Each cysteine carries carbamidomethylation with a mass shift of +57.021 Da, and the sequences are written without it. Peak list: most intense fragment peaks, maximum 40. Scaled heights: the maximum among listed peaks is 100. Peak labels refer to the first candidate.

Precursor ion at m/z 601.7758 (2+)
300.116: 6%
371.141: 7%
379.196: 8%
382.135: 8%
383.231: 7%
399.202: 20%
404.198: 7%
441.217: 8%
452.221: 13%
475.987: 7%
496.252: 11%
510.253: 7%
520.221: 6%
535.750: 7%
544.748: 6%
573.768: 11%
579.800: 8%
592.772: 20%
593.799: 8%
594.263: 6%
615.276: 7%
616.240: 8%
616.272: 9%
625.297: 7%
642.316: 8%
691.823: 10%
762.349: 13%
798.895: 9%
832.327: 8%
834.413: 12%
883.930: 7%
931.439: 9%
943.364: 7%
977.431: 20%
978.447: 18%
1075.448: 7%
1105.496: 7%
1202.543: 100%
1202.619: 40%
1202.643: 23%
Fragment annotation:
mz,ion
399.202,y3 +HDK
615.276,y5 +SE
762.349,y6 +F
977.431,y8 +SQ
1105.496,y9 +Q
441.217,b4
592.772,precursor-H2O^2
1202.543,precursor
Peptide: PQSQFSEHDK
ID confidence: 0.99
Also possible: n/a
Mods: none; Formula: C51H75N15O19; Calculated mass: 1201.5364 Da; Mass error: +0.6 ppm; Backbone bonds with an ion: 5 of 9; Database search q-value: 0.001; Taxon: Mus musculus; Measured neutral mass: 1201.537 Da; Termini: one end was not made by the enzyme

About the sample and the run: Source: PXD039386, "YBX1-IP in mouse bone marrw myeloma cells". The sample was sourced from Mus musculus. Conditions of this sample: material: bone marrow myeloma cells; treatment: immunoprecipitation with anti-YBX1 antibody; extract: YBX1 immunoprecipitate, in-gel trypsin digest. Enzymatic digestion was performed using trypsin. Instrument = Q Exactive HF; fragmentation = CID.